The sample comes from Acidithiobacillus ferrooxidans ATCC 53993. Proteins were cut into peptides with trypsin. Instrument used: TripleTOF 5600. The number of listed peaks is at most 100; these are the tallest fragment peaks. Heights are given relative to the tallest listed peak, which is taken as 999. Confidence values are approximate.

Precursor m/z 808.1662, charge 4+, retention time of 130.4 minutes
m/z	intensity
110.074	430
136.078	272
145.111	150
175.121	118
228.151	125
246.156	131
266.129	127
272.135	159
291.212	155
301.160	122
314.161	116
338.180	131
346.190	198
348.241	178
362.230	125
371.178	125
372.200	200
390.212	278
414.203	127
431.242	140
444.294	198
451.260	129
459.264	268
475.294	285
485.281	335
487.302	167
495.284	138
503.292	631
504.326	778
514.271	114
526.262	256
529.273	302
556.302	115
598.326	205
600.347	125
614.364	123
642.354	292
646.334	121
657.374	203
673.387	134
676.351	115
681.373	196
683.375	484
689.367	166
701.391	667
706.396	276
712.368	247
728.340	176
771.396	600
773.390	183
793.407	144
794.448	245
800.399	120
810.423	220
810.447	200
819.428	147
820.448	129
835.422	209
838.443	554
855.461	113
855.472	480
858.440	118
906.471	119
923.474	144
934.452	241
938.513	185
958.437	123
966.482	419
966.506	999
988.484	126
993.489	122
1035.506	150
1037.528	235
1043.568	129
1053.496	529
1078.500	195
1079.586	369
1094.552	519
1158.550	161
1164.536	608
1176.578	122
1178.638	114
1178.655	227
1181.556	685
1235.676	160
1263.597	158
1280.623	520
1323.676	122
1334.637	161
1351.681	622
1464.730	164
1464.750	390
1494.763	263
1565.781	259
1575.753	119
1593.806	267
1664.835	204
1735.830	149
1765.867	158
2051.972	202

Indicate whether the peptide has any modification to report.
Yes. Present: an iTRAQ 4-plex tag on the N-terminus and an iTRAQ 4-plex tag on K28.

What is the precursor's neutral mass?
M = (m/z − 1.00728) × 4 = 3228.636 Da.

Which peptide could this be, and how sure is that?
(itraq4)-SGTLPTHQIVGMGAAAELAVQSMESDGK(itraq4)R
Estimated confidence: very high

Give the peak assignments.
{"175.121": "y1", "372.200": "b3-H2O", "390.212": "b3", "475.294": "a4", "485.281": "b4-H2O", "487.302": "y3-NH3", "503.292": "b4", "504.326": "y3", "600.347": "b5", "676.351": "y11²⁺", "683.375": "b6-H2O", "689.367": "y5-NH3", "701.391": "b6", "706.396": "y5", "712.368": "b13²⁺", "810.423": "b16-NH3²⁺", "820.448": "b7-H2O", "835.422": "y6", "838.443": "b7", "923.474": "y17-H2O²⁺", "938.513": "a8", "966.482": "y7", "966.506": "b8", "1035.506": "y8-H2O", "1053.496": "y8", "1079.586": "b9", "1164.536": "y9-NH3", "1178.655": "b10", "1181.556": "y9", "1235.676": "b11", "1263.597": "y10-NH3", "1280.623": "y10", "1334.637": "y11-NH3", "1351.681": "y11", "1464.750": "y12", "1494.763": "b14", "1565.781": "b15", "1575.753": "y13-H2O", "1593.806": "y13", "1664.835": "y14", "1735.830": "y15", "1765.867": "b17", "2051.972": "y19"}

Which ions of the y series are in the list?
y1, y3, y5, y6, y7, y8, y9, y10, y11, y12, y13, y14, y15 and y19.